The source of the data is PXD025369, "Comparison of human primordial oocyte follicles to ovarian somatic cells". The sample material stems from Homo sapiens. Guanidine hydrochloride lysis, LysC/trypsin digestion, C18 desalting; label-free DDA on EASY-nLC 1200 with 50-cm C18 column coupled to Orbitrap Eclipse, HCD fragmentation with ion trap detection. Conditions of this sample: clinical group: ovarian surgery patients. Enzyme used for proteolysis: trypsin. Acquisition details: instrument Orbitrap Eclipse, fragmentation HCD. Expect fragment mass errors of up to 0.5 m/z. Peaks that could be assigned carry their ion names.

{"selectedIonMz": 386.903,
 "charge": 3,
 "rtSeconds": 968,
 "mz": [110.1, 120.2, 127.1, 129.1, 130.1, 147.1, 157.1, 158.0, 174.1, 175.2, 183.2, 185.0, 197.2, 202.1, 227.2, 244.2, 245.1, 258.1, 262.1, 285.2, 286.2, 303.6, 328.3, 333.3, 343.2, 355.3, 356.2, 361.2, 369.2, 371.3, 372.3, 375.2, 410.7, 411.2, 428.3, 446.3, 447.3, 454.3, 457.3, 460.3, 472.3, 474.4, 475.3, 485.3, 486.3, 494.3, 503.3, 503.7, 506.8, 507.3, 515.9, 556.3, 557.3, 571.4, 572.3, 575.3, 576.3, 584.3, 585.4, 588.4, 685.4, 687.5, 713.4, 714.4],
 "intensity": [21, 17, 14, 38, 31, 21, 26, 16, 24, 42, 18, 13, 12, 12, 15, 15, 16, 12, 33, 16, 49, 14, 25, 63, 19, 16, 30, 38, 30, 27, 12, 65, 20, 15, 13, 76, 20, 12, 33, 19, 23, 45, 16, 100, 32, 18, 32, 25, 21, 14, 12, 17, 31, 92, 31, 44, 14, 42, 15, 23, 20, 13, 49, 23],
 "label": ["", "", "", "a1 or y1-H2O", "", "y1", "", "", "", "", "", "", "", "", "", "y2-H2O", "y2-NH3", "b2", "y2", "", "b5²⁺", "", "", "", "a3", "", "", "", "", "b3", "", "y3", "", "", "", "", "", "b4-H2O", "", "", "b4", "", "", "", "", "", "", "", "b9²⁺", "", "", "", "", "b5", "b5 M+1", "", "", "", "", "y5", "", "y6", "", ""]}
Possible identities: {"RTITVGRLDK": 0.99}
Formula: C49H91N17O15; Monoisotopic mass: 1157.6881 Da; Explained intensity: 29%; Bond coverage: 7 of 9; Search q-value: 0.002; Protein: Splicing factor, arginine/serine-rich 19 (SCAF1, Q9H7N4); Protein positions: 703-712; Organism: Homo sapiens; Stretches of unproven order: R1-T2, G6-R7